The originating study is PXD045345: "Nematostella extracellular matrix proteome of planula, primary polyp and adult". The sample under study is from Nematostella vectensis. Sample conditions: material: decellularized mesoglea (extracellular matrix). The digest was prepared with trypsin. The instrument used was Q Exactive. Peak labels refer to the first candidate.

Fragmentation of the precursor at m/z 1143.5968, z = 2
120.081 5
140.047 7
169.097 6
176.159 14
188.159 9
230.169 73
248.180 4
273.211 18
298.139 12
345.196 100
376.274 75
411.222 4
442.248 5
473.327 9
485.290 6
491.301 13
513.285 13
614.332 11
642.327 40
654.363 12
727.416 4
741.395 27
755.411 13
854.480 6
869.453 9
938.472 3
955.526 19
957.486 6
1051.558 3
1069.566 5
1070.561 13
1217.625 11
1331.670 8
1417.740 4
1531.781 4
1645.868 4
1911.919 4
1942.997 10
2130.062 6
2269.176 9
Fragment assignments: imm F at 120.08 | int. PA at 169.10 | whole tag at 230.17 | int. PAE at 298.14 | b1 at 345.20 | y1 at 376.27 | int. PAEI at 411.22 | b2 at 442.25 | a3 at 485.29 | y2 at 491.30 | b3 at 513.29 | a4 at 614.33 | b4 at 642.33 | y3 at 654.36 | a5 at 727.42 | y4 at 741.40 | b5 at 755.41 | y5 at 854.48 | b6 at 869.45 | b7-18 at 938.47 | y6 at 955.53 | b8-18 at 1051.56 | b8 at 1069.57 | y7 at 1070.56 | y8 at 1217.63 | b10 at 1331.67 | y10 at 1417.74 | y11 at 1531.78
Hits: {"(tmt)-DPAEINSLFDTISYDK(tmt)": "firm, 99%"}
Theoretical neutral mass: 2285.1833 Da
Precursor error: -1.9 ppm
Bonds covered: 14 of 15
Observed mass: 2285.179 Da